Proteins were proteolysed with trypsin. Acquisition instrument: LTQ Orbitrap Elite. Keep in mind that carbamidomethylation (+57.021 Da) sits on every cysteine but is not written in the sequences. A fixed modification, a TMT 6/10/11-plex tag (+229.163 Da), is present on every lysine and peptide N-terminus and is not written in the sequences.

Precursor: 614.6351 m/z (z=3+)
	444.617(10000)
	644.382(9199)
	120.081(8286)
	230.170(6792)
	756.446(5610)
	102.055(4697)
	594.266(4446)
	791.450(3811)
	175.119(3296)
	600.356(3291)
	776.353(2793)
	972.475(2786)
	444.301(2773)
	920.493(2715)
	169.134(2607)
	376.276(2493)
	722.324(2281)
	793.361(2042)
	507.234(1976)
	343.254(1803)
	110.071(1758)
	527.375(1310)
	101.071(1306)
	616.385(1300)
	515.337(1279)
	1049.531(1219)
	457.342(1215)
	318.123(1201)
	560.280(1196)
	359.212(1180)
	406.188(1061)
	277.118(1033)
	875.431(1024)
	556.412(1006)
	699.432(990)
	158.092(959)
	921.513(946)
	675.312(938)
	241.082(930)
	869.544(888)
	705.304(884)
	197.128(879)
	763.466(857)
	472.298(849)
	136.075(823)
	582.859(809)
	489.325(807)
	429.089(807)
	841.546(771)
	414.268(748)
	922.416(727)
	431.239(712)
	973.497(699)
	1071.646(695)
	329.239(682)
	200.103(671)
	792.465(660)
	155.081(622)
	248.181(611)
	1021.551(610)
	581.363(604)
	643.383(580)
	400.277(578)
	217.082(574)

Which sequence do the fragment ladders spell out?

The precursor's neutral mass is 1840.883 Da, given m/z 614.6351 and charge 3+.

From a start of water plus a proton (19.018), the y ions read from the C-terminal end:
y1 175.119: +156.101 = R
y3 406.188: +231.069 = perhaps A + C(+57.02) (order unknown)
y4 507.234: +101.046 = T
y5 594.266: +87.032 = S
y6 722.324: +128.058 = Q
y7 793.361: +71.037 = A
Gap between the last y ion and the whole peptide (MH+): 1048.53 = a stretch that the mass alone does not identify

b series read N-terminus first; origin at a proton (1.007):
b1 343.254: +342.247 = L/I with the terminal +229.16
b2 444.301: +101.047 = T
b3 515.337: +71.036 = A
b4 644.382: +129.045 = E
b5 791.450: +147.068 = F
b6 920.493: +129.043 = E
b7 1049.531: +129.038 = E

Reading, N- to C-terminus: LTAEFEEAQST{231.069}R (unresolved stretches are given as masses). I and L are not distinguished.

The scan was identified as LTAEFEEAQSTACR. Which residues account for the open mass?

231.069: AC[Carbamidomethyl], 231.068 by calculation
Whole peptide: calculated 1840.883 Da, measured 1840.883.

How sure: 0.99
Peak annotations: Q immonium at 101.071, E immonium at 102.055, F immonium at 120.081, y1-NH3 at 158.092, y1 at 175.119, internal AQ at 200.103, tag ion at 230.170, internal EF at 277.118, y2-NH3 at 318.123, b1 at 343.254, y3 at 406.188, b2 at 444.301, y4 at 507.234, b3 at 515.337, y5 at 594.266, a4 at 616.385, b4 at 644.382, y6-NH3 at 705.304, y6 at 722.324, b5 at 791.450, y7 at 793.361, b6 at 920.493, b7 at 1049.531